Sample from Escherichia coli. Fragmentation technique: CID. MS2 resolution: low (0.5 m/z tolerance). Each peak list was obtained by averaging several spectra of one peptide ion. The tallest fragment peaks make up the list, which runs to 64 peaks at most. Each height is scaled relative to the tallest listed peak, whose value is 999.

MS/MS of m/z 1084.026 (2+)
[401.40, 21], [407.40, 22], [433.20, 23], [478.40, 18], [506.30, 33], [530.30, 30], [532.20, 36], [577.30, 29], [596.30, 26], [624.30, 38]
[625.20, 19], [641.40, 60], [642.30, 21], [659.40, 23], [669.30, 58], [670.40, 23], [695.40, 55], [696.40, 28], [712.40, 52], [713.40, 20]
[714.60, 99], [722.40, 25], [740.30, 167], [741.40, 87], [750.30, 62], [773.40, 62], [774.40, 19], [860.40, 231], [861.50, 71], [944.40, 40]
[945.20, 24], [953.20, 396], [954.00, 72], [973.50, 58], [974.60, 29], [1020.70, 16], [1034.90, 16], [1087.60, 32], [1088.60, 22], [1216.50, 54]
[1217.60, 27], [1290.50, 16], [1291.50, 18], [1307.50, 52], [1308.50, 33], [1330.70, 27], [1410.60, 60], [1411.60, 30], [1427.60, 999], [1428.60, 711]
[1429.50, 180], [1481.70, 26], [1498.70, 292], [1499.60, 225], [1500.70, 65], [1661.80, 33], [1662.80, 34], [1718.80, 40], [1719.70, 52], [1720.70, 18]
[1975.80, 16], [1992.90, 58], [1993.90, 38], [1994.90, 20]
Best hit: VYWGYAPNENLSNEELIR
Chance of being right: 0.99
PTMs: none
Formula: C98H143N25O31
Calculated mass: 2166.0382 Da
Backbone bonds with an ion: 15 of 17
Source protein: Methionine synthase (metH, P13009)
Protein positions: 1110-1127
Organism: Escherichia coli
Order taken from the database: V1-Y2
Marked peaks: y3 at 401.40, y4 at 530.30, y5 at 659.40, y6 at 773.40, y7 at 860.40, y8 at 973.50, y9 at 1087.60, y10 at 1216.50, y11 at 1330.70, y12 at 1427.60, y12++ at 714.60, y13 at 1498.70, y14 at 1661.80, y15 at 1718.80, y16++ at 953.20, b4 at 506.30, b5 at 669.30, b6 at 740.30, b11 at 1307.50, b17 at 1992.90, y12-NH3 at 1410.60, y13-NH3 at 1481.70, b6-H2O at 722.40, b11-NH3 at 1290.50, b17-NH3 at 1975.80, a6 at 712.40, b5 M+1 at 670.40, b6 M+1 at 741.40, y6 M+1 at 774.40, y7 M+1 at 861.50, y8 M+1 at 974.60, y9 M+1 at 1088.60, y10 M+1 at 1217.60, b11 M+1 at 1308.50, y12-NH3 M+1 at 1411.60, y12 M+1 at 1428.60, y13 M+1 at 1499.60, y14 M+1 at 1662.80, y15 M+1 at 1719.70, b17 M+1 at 1993.90